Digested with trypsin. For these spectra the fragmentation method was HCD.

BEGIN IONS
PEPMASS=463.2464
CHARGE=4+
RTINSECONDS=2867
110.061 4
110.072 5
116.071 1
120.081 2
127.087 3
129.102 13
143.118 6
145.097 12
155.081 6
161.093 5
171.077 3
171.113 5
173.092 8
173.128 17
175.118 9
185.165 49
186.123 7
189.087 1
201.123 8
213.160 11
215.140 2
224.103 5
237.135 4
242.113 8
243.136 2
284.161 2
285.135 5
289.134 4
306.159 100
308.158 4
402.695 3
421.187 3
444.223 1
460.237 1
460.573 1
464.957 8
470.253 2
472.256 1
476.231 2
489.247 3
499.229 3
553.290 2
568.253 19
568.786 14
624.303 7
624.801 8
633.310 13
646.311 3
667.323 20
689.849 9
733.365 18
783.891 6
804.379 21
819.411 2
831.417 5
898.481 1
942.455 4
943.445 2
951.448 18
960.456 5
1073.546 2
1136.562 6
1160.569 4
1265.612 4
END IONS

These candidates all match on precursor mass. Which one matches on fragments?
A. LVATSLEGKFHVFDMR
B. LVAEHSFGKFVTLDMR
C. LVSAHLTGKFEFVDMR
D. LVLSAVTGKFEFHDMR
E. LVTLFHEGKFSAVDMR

Choice A, LVATSLEGKFHVFDMR. b and y ions that find a matching peak: 20 for A, 6 for B, 7 for C, 5 for D and 5 for E.

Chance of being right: 99%
Peak annotations: 110.072 is imm H; 120.081 is imm F; 143.118 is internal VA-CO; 145.097 is internal AT-CO; 155.081 is internal AT-H2O; 161.093 is internal TS-CO; 171.077 is internal TS-H2O; 171.113 is internal VA; 173.092 is internal AT; 173.128 is internal SL-CO; 175.118 is y1; 185.165 is a2; 186.123 is internal GK; 189.087 is internal TS; 201.123 is internal SL; 213.160 is b2; 215.140 is internal LE-CO; 237.135 is internal HV; 243.136 is internal LE; 285.135 is internal FH; 289.134 is y2-NH3; 306.159 is y2; 402.695 is y6^2; 421.187 is y3; 460.237 is y11^3; 460.573 is y11^3 iso1; 470.253 is internal GKFH; 476.231 is y7^2; 489.247 is y12^3; 499.229 is internal HVFD; 568.253 is y4; 568.786 is y9^2; 624.303 is y10-H2O^2; 624.801 is y10-NH3^2; 633.310 is y10^2; 667.323 is y5; 689.849 is y11^2; 733.365 is y12^2; 783.891 is y13^2; 804.379 is y6; 819.411 is y14^2; 951.448 is y7; 1136.562 is y9; 1265.612 is y10